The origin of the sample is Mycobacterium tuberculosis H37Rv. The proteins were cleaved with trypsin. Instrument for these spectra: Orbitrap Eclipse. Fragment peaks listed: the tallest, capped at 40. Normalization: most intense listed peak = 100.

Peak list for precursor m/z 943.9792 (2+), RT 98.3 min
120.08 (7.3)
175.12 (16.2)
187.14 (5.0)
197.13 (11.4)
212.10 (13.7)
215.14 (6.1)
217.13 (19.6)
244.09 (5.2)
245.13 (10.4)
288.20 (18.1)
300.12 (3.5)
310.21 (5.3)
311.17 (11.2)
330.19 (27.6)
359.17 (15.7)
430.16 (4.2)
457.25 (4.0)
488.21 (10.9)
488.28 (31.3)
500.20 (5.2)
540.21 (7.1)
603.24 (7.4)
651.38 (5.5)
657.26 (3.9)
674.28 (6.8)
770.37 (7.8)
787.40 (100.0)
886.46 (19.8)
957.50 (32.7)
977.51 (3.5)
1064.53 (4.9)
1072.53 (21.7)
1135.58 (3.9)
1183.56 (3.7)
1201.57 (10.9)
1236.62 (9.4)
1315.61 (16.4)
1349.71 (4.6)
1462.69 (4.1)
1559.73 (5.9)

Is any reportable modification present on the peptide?
Modifications to report: none.

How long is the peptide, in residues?
Peptide length = 17 residues.

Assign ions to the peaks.
787.40: y7, 957.50: y9, 488.28: y4, 1072.53: y10, 886.46: y8, 217.13: PF-28 internal, 288.20: y2, 1315.61: y12, 175.12: y1, 359.17: PFN internal, 197.13: b2-18, 488.21: PFNE internal, 1201.57: y11, 245.13: PF internal, 770.37: y7-17, 603.24: PFNED internal, 120.08: immonium F, 674.28: PFNEDA internal, 215.14: b2, 1559.73: y14, 310.21: b3-18, 500.20: PSDAE internal, 244.09: NE internal, 187.14: a2, 430.16: NEDA internal, 1462.69: y13, 1183.56: y11-18, 300.12: PSD internal

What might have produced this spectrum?
LTLPFNEDAVPSDAELR (0.99)
Another precursor seems to contribute: ILPNVITASGPGDLYTVR [z=2] - 651.38: y5, 977.51: y9, 1064.53: y10, 1135.58: y11, 1236.62: y12, 1349.71: y13